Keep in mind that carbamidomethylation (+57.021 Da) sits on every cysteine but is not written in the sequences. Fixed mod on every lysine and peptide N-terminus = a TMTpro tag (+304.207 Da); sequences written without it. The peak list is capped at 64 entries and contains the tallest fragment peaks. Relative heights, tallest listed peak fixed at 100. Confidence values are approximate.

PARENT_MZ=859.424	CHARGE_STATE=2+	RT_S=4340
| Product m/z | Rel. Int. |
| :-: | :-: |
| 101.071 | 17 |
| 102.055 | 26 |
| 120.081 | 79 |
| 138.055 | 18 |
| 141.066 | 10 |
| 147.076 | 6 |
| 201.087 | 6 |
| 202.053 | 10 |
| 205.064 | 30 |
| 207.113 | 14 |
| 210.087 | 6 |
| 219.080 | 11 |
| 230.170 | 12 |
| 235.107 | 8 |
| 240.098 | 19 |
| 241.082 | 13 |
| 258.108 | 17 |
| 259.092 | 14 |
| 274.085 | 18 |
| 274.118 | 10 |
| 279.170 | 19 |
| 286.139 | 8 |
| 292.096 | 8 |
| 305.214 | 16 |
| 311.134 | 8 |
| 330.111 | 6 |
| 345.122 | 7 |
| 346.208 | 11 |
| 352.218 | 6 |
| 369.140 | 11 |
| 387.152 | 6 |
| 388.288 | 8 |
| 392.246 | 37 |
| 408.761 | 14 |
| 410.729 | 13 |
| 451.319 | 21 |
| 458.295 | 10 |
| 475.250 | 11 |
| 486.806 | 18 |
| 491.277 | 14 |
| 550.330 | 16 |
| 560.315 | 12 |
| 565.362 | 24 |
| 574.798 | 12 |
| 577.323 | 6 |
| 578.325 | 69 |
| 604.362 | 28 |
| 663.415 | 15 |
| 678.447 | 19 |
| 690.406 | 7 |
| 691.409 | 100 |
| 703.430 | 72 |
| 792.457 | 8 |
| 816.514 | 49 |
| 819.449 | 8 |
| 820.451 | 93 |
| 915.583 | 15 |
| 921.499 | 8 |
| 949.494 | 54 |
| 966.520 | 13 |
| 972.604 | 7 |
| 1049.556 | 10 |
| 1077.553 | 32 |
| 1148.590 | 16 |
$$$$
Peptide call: SWIEEQAM[Oxidation]GSFL, 99%
Chemical formula: C71[13C]7H117N15[15N]2O24S; Calculated monoisotopic mass: 1716.8354 Da; Bond coverage: 8 of 11; Taxon: Homo sapiens; Measured neutral mass: 1716.833 Da
Assigned peaks: 101.071: imm(Q) | 102.055: imm(E) | 120.081: imm(F) | 205.064: int M[Oxidation]G | 207.113: int SF-CO | 219.080: int AM[Oxidation] | 235.107: int SF | 240.098: int EQ-H2O | 241.082: int EE-H2O | 258.108: int EQ | 259.092: int EE | 274.085: int M[Oxidation]GS-H2O | 279.170: y(2) | 292.096: int M[Oxidation]GS | 305.214: whole tag | 369.140: int EEQ-H2O | 387.152: int EEQ | 392.246: b(1) | 550.330: a(2) | 560.315: b(2)-H2O | 578.325: b(2) | 663.415: a(3) | 691.409: b(3) | 792.457: a(4) | 820.451: b(4) | 921.499: a(5) | 949.494: b(5) | 1049.556: a(6) | 1077.553: b(6) | 1148.590: b(7)

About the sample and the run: The sample was obtained from Homo sapiens. The sample: strain: PC3; fraction: 8. The protein sample was treated with trypsin for digestion. Note that the data were acquired on Q Exactive with HCD fragmentation.